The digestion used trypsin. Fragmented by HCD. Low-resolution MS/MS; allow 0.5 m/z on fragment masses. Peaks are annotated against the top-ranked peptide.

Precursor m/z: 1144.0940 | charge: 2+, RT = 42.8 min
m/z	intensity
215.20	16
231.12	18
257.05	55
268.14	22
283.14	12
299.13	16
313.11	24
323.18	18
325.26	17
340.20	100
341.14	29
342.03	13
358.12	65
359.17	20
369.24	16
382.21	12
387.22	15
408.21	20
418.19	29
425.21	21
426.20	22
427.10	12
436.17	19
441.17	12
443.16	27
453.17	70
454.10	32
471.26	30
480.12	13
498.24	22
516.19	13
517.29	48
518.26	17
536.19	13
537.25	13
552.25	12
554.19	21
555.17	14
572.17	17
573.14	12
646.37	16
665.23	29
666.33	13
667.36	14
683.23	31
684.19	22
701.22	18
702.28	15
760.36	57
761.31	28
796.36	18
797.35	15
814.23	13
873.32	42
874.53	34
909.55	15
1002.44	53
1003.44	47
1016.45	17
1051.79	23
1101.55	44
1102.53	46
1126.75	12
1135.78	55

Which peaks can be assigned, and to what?
* 418.19 = y3
* 517.29 = y4
* 646.37 = y5
* 760.36 = y6
* 873.32 = y7
* 1002.44 = y8
* 1101.55 = y9
* 1051.79 = y19^2
* 257.05 = b3
* 358.12 = b4
* 471.26 = b5
* 572.17 = b6
* 701.22 = b7
* 340.20 = b4-18
* 453.17 = b5-18
* 554.19 = b6-18
* 683.23 = b7-18
* 796.36 = b8-18
* 443.16 = a5
* 359.17 = b4 iso1
* 518.26 = y4 iso1
* 761.31 = y6 iso1

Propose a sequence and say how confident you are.
GQATITEIDGTVVEINEVRDK
ID confidence: 99%

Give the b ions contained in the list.
b3, b4, b5, b6 and b7.

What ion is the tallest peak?
The m/z 340.20 peak is b4-18, meaning the first 4 residues (GQAT), charge 1+ after loss of water.

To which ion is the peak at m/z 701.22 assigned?
The ion b7 accounts for m/z 701.22: the first 7 residues (GQATITE), charge 1+.